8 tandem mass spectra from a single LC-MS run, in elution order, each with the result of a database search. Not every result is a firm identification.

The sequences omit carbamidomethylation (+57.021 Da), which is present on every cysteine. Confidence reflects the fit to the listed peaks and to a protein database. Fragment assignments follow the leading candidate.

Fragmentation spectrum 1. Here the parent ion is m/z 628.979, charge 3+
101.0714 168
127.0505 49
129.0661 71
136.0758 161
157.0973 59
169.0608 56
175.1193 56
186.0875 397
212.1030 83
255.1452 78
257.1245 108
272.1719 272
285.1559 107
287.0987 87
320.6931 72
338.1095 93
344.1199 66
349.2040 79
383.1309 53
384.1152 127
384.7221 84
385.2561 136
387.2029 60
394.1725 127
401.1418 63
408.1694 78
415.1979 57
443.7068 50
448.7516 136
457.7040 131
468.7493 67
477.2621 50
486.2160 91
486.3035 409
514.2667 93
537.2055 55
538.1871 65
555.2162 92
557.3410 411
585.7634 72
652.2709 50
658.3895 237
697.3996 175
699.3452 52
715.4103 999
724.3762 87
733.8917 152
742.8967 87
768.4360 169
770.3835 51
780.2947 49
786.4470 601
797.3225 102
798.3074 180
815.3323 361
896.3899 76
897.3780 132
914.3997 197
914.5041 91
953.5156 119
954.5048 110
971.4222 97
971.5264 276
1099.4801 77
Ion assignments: 175.1193 (y1), 272.1719 (y2), 385.2561 (y3), 486.3035 (y4), 557.3410 (y5), 658.3895 (y6), 715.4103 (y7), 786.4470 (y8), 914.5041 (y9), 971.5264 (y10), 742.8967 (y15^2+), 287.0987 (b3), 344.1199 (b4), 401.1418 (b5), 555.2162 (b7), 652.2709 (b8), 815.3323 (b9), 914.3997 (b10), 971.4222 (b11), 1099.4801 (b12), 255.1452 (y2-17), 320.6931 (y6-18^2+), 697.3996 (y7-18), 349.2040 (y7-18^2+), 768.4360 (y8-18), 384.7221 (y8-18^2+), 448.7516 (y9-18^2+), 953.5156 (y10-18), 954.5048 (y10-17), 477.2621 (y10-18^2+), 733.8917 (y15-18^2+), 383.1309 (b5-18), 384.1152 (b5-17), 537.2055 (b7-18), 538.1871 (b7-17), 797.3225 (b9-18), 798.3074 (b9-17), 896.3899 (b10-18), 897.3780 (b10-17), 129.0661 (int AG), 157.0973 (int VG), 186.0875 (int GQ), 212.1030 (int GGP), 257.1245 (int GQA), 285.1559 (int VGQ), 415.1979 (int PGPY), 514.2667 (int PGPYV), 101.0714 (Q immonium), 136.0758 (Y immonium)
Possible peptides:
* N(deam)GNGGPGPYVGQAGTATLPR (tentative, 55%)
* NGN(deam)GGPGPYVGQAGTATLPR (tentative, 45%)
Same sequence; the site is what is uncertain.

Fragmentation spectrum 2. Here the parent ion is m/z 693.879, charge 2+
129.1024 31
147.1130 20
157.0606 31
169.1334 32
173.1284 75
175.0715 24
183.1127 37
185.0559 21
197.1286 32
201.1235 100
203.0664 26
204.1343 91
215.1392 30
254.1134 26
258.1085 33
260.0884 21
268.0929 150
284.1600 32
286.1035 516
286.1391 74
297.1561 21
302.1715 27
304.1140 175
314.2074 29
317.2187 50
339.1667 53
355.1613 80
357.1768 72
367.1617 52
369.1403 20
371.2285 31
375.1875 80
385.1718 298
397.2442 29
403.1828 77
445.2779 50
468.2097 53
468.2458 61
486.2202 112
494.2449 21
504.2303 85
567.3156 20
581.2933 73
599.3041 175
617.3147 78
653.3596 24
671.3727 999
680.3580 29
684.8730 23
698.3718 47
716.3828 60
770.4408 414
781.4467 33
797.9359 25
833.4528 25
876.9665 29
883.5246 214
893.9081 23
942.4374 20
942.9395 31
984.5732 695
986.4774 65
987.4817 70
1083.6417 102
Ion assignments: 147.1130 (y1), 204.1343 (y2), 317.2187 (y3), 445.2779 (y4), 671.3727 (y6), 770.4408 (y7), 883.5246 (y8), 984.5732 (y9), 1083.6417 (y10), 203.0664 (b2), 304.1140 (b3), 403.1828 (b4), 504.2303 (b5), 617.3147 (b6), 716.3828 (b7), 129.1024 (y1-18), 653.3596 (y6-18), 185.0559 (b2-18), 286.1035 (b3-18), 385.1718 (b4-18), 486.2202 (b5-18), 599.3041 (b6-18), 698.3718 (b7-18), 175.0715 (a2), 375.1875 (a4), 684.8730 (p-18^2+), 169.1334 (int VP-28), 173.1284 (int TV-28), 183.1127 (int TV-18), 197.1286 (int VP), 201.1235 (int TV), 215.1392 (int TL), 258.1085 (int EQ), 284.1600 (int TVT-18), 302.1715 (int TVT), 314.2074 (int VTL), 355.1613 (int PEQ), 468.2458 (int PEQI)
Possible peptides:
* N(deam)STVTLVPEQIGK (confident, 99%)

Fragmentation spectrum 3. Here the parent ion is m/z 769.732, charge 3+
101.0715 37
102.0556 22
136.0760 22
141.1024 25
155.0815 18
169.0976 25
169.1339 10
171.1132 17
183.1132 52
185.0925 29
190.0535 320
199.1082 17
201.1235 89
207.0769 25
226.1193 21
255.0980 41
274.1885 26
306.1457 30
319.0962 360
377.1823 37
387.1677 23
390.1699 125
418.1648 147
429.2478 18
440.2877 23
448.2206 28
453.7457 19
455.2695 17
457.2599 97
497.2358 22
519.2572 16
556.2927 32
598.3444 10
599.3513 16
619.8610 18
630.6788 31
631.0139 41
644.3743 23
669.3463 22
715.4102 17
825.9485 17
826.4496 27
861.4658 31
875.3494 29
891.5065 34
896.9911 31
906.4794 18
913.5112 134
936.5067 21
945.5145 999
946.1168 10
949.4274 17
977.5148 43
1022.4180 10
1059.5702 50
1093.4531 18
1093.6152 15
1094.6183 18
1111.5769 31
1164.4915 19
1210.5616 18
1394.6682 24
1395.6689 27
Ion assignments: 274.1885 (y2), 644.3743 (y6), 715.4102 (y7), 913.5112 (y9), 457.2599 (y9^2+), 825.9485 (y17^2+), 861.4658 (y18^2+), 896.9911 (y19^2+), 945.5145 (y20^2+), 630.6788 (y20^3+), 1059.5702 (y22^2+), 190.0535 (b1), 319.0962 (b2), 418.1648 (b3), 1394.6682 (b14), 936.5067 (y20-18^2+), 255.0980 (b2-64), 390.1699 (a3), 141.1024 (int PA-28), 169.0976 (int PA), 171.1132 (int AV), 199.1082 (int PT), 226.1193 (int GAP), 102.0556 (E immonium), 631.0139 (y20^3+ iso1), 826.4496 (y17^2+ iso1), 1395.6689 (b14 iso1)
Possible peptides:
* (ac)-M(ox)EVPAAGRVPAEGAPTAAVAEVR (fairly confident, 90%)

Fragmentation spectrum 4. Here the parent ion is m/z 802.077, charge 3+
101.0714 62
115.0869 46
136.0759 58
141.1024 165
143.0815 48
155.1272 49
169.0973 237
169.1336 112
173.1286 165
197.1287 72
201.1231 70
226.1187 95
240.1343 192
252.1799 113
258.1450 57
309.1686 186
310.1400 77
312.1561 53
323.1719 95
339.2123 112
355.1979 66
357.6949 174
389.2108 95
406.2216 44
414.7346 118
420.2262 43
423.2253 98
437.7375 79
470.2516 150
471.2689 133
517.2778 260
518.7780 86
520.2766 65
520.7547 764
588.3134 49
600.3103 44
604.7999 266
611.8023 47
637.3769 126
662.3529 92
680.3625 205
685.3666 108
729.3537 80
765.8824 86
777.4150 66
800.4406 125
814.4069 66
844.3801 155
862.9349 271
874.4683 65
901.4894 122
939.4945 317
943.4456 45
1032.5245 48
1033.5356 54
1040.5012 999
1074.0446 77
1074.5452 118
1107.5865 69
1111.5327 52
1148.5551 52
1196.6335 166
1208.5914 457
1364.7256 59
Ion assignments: 471.2689 (y4), 600.3103 (y5), 729.3537 (y6), 844.3801 (y7), 943.4456 (y8), 1040.5012 (y9), 520.7547 (y9^2+), 1111.5327 (y10), 1208.5914 (y11), 604.7999 (y11^2+), 765.8824 (y14^2+), 814.4069 (y15^2+), 862.9349 (y16^2+), 1074.0446 (y20^2+), 258.1450 (b3), 355.1979 (b4), 680.3625 (b7), 777.4150 (b8), 874.4683 (b9), 1196.6335 (b12), 1364.7256 (b14), 240.1343 (b3-18), 662.3529 (b7-18), 141.1024 (int PA-28), 169.0973 (int PA), 169.1336 (int VP-28), 197.1287 (int VP), 226.1187 (int PQ), 310.1400 (int PPD), 312.1561 (int PVD), 323.1719 (int PPQ), 420.2262 (int PPPQ), 423.2253 (int PPDL), 517.2778 (int PPPPQ), 520.2766 (int PPDLP), 588.3134 (int PPPQPA), 101.0714 (Q immonium), 1074.5452 (y20^2+ iso1)
Possible peptides:
* ASVPPDLPPPPQPAPVDEEPQAR (confident, 99%)

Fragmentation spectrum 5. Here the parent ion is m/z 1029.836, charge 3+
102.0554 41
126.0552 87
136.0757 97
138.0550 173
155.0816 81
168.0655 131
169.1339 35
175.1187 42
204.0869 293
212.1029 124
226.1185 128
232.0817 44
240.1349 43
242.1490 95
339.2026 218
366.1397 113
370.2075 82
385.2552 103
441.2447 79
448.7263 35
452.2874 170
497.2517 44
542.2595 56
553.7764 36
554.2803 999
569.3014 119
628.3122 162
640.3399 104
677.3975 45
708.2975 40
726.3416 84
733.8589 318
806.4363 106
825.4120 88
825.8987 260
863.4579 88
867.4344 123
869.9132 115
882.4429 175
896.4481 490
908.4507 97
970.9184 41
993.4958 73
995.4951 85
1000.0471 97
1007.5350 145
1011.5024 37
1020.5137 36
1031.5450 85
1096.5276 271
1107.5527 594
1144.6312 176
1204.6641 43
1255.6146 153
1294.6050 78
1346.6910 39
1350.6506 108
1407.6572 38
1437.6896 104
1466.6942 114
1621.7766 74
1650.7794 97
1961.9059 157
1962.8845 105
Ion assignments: 175.1187 (y1), 385.2552 (y3), 867.4344 (y7), 995.4951 (y8), 1255.6146 (y10), 628.3122 (y10^2+), 1466.6942 (y12), 733.8589 (y12^2+), 1650.7794 (y14), 825.8987 (y14^2+), 1096.5276 (y19^2+), 825.4120 (b8), 896.4481 (b9), 993.4958 (b10), 1350.6506 (b13), 1437.6896 (b14), 1621.7766 (b16), 169.1339 (a2), 542.2595 (int PPPYS), 708.2975 (int PYQTAM(ox)), 136.0757 (Y immonium)
Possible peptides:
* VPPTQSNTAPPPYSPSPNPYQTAM(ox)YPIR (fairly confident, 90%)

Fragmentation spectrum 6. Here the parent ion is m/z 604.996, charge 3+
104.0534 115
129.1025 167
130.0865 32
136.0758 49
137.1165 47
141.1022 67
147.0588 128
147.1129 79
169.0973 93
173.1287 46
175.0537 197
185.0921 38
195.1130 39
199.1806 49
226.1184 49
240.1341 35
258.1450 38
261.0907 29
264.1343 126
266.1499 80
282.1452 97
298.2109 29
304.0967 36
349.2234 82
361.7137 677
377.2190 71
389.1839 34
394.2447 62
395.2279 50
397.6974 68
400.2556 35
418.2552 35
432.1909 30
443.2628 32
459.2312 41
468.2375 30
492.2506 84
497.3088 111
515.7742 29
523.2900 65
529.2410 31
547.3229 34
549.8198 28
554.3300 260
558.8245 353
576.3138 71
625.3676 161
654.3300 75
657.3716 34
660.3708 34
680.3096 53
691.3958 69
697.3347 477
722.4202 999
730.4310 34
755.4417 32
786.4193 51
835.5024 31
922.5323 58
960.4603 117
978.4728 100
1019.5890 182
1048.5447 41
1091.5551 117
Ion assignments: 147.1129 (y1), 400.2556 (y4), 497.3088 (y5), 554.3300 (y6), 625.3676 (y7), 722.4202 (y8), 361.7137 (y8^2+), 835.5024 (y9), 418.2552 (y9^2+), 922.5323 (y10), 1019.5890 (y11), 558.8245 (y12^2+), 691.3958 (y15^2+), 755.4417 (y16^2+), 175.0537 (b1), 304.0967 (b2), 432.1909 (b3), 529.2410 (b4), 697.3347 (b6), 397.6974 (b7^2+), 978.4728 (b9), 1091.5551 (b10), 129.1025 (y1-18), 130.0865 (y1-17), 549.8198 (y12-18^2+), 680.3096 (b6-17), 389.1839 (b7-17^2+), 960.4603 (b9-18), 147.0588 (a1), 141.1022 (int PA-28), 169.0973 (int PA), 185.0921 (int PS), 195.1130 (int PP), 226.1184 (int PAG), 240.1341 (int EK-18), 258.1450 (int EK), 264.1343 (int PPS-18), 266.1499 (int PPA), 282.1452 (int PPS), 394.2447 (int KPPA), 395.2279 (int PPSL), 523.2900 (int PSLPAG), 104.0534 (M immonium)
Possible peptides:
* (carb)-MEKPPAPPSLPAGPPGVK (confident, 99%)

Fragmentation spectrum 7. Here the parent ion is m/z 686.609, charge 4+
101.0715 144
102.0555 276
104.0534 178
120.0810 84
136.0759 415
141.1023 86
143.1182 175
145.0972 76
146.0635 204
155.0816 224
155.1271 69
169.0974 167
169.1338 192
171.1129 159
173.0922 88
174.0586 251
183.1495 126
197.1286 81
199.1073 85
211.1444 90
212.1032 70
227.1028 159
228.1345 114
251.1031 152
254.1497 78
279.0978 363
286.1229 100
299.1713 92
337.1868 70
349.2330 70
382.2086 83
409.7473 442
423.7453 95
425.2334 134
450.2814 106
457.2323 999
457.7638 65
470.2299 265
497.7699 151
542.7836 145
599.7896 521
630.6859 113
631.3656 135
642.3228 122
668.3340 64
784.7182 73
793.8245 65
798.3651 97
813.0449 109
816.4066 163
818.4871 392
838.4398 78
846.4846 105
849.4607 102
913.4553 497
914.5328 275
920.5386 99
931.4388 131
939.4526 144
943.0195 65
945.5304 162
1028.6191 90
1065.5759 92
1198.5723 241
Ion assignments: 816.4066 (y7), 913.4553 (y8), 457.2323 (y8^2+), 1198.5723 (y11), 599.7896 (y11^2+), 171.1129 (b2), 299.1713 (b3), 470.2299 (b6), 642.3228 (b8), 838.4398 (b10), 1065.5759 (b13), 849.4607 (y8-64), 425.2334 (y8-64^2+), 143.1182 (a2), 228.1345 (int VGA), 254.1497 (int GPV), 286.1229 (int PGM), 382.2086 (int VQGP), 101.0715 (Q immonium), 104.0534 (M immonium)
Possible peptides:
* AVQGGGATPVVGAVQGPVPGMPPM(ox)TQAPR (fairly confident, 90%)

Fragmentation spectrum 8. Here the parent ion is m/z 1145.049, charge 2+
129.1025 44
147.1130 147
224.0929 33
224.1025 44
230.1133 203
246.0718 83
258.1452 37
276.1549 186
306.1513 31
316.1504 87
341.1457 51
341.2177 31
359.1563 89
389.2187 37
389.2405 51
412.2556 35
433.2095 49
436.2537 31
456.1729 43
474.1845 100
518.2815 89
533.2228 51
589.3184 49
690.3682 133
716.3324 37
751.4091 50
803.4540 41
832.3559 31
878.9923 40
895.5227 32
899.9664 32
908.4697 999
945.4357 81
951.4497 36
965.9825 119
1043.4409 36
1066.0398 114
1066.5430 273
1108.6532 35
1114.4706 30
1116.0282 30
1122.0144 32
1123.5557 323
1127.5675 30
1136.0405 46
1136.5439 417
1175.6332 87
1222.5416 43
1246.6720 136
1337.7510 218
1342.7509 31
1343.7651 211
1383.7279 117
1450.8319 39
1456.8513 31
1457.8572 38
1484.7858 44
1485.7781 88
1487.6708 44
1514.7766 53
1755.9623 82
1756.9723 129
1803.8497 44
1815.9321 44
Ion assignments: 147.1130 (y1), 276.1549 (y2), 389.2405 (y3), 518.2815 (y4), 589.3184 (y5), 690.3682 (y6), 803.4540 (y7), 1175.6332 (y10), 1246.6720 (y11), 1383.7279 (y12), 1484.7858 (y13), 1815.9321 (y16), 908.4697 (y16^2+), 965.9825 (y17^2+), 1066.0398 (y19^2+), 246.0718 (b2), 359.1563 (b3), 474.1845 (b4), 1043.4409 (b9), 1114.4706 (b10), 129.1025 (y1-18), 258.1452 (y2-18), 341.1457 (b3-18), 456.1729 (b4-18), 1136.5439 (p-17^2+), 316.1504 (int SLD), 433.2095 (int PSFT), 1066.5430 (y19^2+ iso1)
Possible peptides:
* (carb)-DSLDPSFTHAMQLLTAEIEK (fairly confident, 90%)

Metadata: Sample species: Homo sapiens. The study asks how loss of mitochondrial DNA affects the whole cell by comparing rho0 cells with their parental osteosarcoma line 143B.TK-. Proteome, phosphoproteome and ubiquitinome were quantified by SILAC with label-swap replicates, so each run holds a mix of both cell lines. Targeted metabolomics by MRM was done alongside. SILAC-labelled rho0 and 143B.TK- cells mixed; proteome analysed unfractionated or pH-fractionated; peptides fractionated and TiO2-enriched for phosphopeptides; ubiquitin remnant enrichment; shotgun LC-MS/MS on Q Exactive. The sample: material: cells; strain: 143B.TK- and its rho0 derivative (mixed); method: SILAC labelling, Q Exactive; silac mix: rho0 cells versus parental 143B.TK- cells. The protease here was trypsin. These are HCD spectra.